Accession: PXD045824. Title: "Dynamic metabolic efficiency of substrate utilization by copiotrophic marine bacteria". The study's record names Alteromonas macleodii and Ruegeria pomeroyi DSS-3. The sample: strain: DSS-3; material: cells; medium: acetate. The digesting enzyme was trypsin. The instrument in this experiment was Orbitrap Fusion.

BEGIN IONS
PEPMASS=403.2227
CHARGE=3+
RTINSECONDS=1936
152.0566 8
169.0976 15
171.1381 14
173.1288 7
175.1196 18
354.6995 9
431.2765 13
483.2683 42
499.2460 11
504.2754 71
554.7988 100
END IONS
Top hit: VTSGYIARNAR
Estimated confidence: 0.90
Runners-up: none in contention
Chemical formula: C51H86N18O16
Explained intensity: 64%
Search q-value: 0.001
Source protein: TRAP transporter small permease protein (KBY27_11630, A0A9Q3WLH4)
Location: 121-131
Organism: Ruegeria pomeroyi
Neutral mass: 1206.646 Da
Marked peaks:
ion	m/z
a2+	173.1288
y1+	175.1196
y9++	504.2754
y10++	554.7988